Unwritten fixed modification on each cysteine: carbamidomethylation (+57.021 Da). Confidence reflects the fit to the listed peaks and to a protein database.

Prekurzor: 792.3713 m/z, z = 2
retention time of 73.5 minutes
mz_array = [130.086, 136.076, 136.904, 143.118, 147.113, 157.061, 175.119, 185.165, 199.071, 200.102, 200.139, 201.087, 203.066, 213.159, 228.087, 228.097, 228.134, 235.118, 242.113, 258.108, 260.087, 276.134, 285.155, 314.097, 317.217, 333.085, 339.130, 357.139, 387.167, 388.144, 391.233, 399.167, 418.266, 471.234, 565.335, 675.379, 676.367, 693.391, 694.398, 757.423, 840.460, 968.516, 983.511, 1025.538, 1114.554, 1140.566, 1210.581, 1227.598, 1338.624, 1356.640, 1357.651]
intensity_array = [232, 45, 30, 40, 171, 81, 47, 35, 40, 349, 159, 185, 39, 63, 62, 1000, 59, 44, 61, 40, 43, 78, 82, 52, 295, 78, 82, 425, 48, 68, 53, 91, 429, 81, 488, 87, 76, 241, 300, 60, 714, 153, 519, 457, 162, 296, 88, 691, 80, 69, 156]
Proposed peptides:
- (fo)-AGAESDGQFQFTGIK (confidence 85%)
- something else (confidence 15%)
Elemental formula: C69H102N18O25
Share of listed intensity explained: 75%
Bond coverage: 12 of 14
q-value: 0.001
From protein: ATP synthase F(0) complex subunit k, mitochondrial (Atp5mk, Q78IK2)
Taxon: Mus musculus
Measured neutral mass: 1582.728 Da
Order not shown by the fragments: A1-G2, G13-I14
Ions assigned: 130.086 = y1-NH3+, 147.113 = y1+, 157.061 = b2+, 200.102 = a3+, 201.087 = AE internal, 203.066 = SD internal, 228.097 = b3+, 258.108 = GAE internal, 260.087 = SDG internal, 276.134 = QF internal, 317.217 = y3+, 339.130 = b4-H2O+, 357.139 = b4+, 388.144 = SDGQ internal, 418.266 = y4+, 565.335 = y5+, 675.379 = y6-H2O+, 676.367 = y6-NH3+, 693.391 = y6+, 840.460 = y7+, 968.516 = y8+, 1025.538 = y9+, 1140.566 = y10+, 1210.581 = y11-NH3+, 1227.598 = y11+, 1338.624 = y12-H2O+, 1356.640 = y12+

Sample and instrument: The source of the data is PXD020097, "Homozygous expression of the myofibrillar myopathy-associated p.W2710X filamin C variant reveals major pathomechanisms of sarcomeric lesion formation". Species sampled: Mus musculus. The sample: material: soleus muscle fiber sarcoplasm, laser-microdissected; extract: tryptic digest. Proteins were digested with trypsin. Instrument: Q Exactive.